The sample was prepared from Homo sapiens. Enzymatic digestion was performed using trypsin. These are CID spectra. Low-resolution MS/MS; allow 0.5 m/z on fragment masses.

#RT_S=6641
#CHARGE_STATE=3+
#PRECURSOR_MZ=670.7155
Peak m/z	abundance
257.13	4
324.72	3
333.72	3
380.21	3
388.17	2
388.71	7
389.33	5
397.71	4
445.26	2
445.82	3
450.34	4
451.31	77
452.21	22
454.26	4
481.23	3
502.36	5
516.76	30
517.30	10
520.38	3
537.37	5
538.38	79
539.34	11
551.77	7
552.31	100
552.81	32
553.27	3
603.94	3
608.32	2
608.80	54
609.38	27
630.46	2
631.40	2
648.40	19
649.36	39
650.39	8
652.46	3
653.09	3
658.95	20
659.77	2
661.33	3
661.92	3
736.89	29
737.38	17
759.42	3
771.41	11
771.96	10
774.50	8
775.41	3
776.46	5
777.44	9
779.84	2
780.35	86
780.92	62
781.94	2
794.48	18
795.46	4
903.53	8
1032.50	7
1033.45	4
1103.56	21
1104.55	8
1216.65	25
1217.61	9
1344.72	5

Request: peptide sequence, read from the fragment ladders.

The precursor is at m/z 670.7155, its charge is 3+, and its neutral mass is 2009.125 Da.

The y ladder begins at 19.018 (water plus a proton) and is read from the C-terminus:
y1 451.31: +432.29 = K(+304.21)
y2 538.38: +87.07 = S
y4 794.48: +256.10 = a gap consistent with Q + Q
From: last y ion; to: whole peptide (MH+); difference: 1215.65 = a gap of unknown composition

b series | from N-terminus | start H+ (1.007):
b 661.33: +660.32 = a gap of unknown composition
b 774.50: +113.17 = L/I
b 903.53: +129.03 = E
b 1032.50: +128.97 = E
b 1103.56: +71.06 = A
b 1216.65: +113.09 = L/I
b 1344.72: +128.07 = Q
The last b ion falls 647.40 short of MH+ minus water, which corresponds to a gap of unknown composition

b 1344.72 plus y 538.38 differs from the neutral mass plus two protons by 128.04 = Q

These singly charged ions give only part of the sequence: [660.32 Da]LEEALQQSK[TMTpro]. Any L could be I.

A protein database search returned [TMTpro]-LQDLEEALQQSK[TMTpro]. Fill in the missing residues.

- [TMTpro]-LQD: calculated 660.377, observed 660.32
The peptide's calculated mass is 2009.129 Da.

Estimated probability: 99%
Fragment annotation:
333.72  y(3)++
397.71  y(4)++
451.31  y(1)
452.21  y(1) isotope
454.26  y(5)++
516.76  b(6)++
520.38  y(2)-H2O
538.38  y(2)
539.34  y(2) isotope
552.31  b(7)++
608.80  b(8)++
648.40  y(3)-H2O
649.36  y(3)-NH3
650.39  y(3)-NH3 isotope
661.33  b(3)
736.89  b(10)++
771.41  b(11)-H2O++
774.50  b(4)
775.41  b(4) isotope
776.46  y(4)-H2O
777.44  y(4)-NH3
780.35  b(11)++
794.48  y(4)
795.46  y(4) isotope
903.53  b(5)
1032.50  b(6)
1033.45  b(6) isotope
1103.56  b(7)
1104.55  b(7) isotope
1216.65  b(8)
1217.61  b(8) isotope
1344.72  b(9)